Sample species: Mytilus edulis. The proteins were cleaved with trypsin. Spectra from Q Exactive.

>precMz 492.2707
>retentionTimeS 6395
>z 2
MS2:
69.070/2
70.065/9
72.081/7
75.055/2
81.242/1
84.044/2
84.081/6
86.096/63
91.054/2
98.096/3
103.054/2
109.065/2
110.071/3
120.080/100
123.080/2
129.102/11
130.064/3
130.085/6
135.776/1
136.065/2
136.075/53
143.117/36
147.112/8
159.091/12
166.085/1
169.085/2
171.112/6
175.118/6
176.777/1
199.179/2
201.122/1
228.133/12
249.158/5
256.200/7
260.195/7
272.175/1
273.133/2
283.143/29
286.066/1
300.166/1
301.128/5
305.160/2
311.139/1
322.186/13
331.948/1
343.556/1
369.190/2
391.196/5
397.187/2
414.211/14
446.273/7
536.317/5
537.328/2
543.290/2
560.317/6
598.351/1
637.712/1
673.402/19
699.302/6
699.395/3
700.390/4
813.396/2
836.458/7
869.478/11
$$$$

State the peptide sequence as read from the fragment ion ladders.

With m/z 492.2707 and charge 2+, the precursor has a neutral mass of 982.527 Da.

y ions: C-terminus first, starting mass water plus a proton (19.018):
y1 147.112: +128.094 = K
y2 260.195: +113.083 = L/I
y3 446.273: +186.078 = W
y4 560.317: +114.044 = N
y5 673.402: +113.085 = L/I
y6 836.458: +163.056 = Y
Taking the last y ion from MH+ leaves 147.08 = F

Peptide matched to the spectrum: FYLNWLK, computed mass 982.528 Da. These steps cannot tell L from I.

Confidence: very strong, 99%
Peak identities: y1 +K at 147.112; y2 +L at 260.195; y3 +W at 446.273; y4 +N at 560.317; y5 +L at 673.402; y6 +Y at 836.458; b2 +FY at 311.139; y1-H2O at 129.102; y1-NH3 at 130.085; y4-NH3 at 543.290; a2 at 283.143; internal LN at 228.133; internal NW-CO at 273.133; internal NW at 301.128; internal YLN at 391.196; internal LNW at 414.211; immonium K-NH3 at 84.081; immonium L/I at 86.096; immonium F at 120.080; immonium Y at 136.075; immonium W at 159.091